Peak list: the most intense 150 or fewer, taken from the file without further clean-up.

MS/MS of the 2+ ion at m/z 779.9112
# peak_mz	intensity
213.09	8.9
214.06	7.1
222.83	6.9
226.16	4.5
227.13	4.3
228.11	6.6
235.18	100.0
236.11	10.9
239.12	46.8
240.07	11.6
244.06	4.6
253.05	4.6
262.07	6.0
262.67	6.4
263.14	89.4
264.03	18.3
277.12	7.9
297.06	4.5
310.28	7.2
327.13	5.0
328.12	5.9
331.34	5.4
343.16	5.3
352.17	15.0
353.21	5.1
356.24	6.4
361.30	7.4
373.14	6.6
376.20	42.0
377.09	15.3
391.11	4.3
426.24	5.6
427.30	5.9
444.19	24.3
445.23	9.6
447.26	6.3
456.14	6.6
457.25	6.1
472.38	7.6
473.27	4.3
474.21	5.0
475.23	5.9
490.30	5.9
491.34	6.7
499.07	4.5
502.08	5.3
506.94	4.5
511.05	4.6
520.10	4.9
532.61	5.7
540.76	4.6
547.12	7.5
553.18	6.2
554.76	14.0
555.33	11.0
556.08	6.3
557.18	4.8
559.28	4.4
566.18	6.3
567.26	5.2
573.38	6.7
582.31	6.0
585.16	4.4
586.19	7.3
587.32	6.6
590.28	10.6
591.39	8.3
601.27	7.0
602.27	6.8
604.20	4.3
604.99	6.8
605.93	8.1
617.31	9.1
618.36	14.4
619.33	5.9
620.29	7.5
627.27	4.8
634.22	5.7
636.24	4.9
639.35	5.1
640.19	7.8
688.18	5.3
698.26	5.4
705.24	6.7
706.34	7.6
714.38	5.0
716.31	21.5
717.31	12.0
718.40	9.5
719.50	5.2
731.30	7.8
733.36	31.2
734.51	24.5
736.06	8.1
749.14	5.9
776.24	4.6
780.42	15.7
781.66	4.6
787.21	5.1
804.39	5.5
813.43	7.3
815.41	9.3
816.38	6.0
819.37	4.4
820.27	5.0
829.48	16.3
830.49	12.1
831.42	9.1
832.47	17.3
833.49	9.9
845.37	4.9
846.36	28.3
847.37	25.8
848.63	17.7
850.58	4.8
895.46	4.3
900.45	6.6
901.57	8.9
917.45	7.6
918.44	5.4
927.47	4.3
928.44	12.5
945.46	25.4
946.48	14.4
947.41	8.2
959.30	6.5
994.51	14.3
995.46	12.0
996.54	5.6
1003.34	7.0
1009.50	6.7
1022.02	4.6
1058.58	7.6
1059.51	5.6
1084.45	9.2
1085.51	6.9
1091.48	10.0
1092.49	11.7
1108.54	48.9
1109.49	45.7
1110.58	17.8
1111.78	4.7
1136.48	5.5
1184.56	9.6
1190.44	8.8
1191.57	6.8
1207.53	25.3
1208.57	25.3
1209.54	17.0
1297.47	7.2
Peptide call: VYLVDKEFNVIGY, 0.99
Calculated mass: 1557.8079 Da | Precursor error: -0.0 ppm | Share of listed intensity explained: 30% | Backbone bonds with an ion: 8 of 12 | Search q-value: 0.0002 | Peptide ends: one end was not made by the enzyme | Stretches of unproven order: V1-Y2, K6-F8, G12-Y13
What each peak is: 239.12: y2+, 352.17: y3+, 1084.45: y9+, 263.14: b2+, 376.20: b3+, 475.23: b4+, 590.28: b5+, 994.51: b8+, 1108.54: b9+, 554.76: b9++, 1207.53: b10+, 829.48: b7-H2O+, 1091.48: b9-NH3+, 235.18: a2+, 447.26: a4+, 353.21: y3+ 13C, 377.09: b3+ 13C, 1085.51: y9+ 13C

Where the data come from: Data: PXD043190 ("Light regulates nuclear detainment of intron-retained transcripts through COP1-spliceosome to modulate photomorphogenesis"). The sample under study is from Arabidopsis thaliana. Immunoprecipitation of tagged DCS proteins, on-bead Lys-C/trypsin digestion, StageTip cleanup; Easy-nLC 1200 with a 35 cm C18 column, 75 min gradient; Orbitrap Eclipse DDA with HCD fragmentation and ion-trap MS2. Recorded for this sample: genotype: DCS6 overexpression (YFP tag); treatment: immunoprecipitation bait DCS6 (YFP tag). The digesting enzyme was trypsin. Ion dissociation was performed by HCD. Fragment m/z values are accurate only to about 0.5.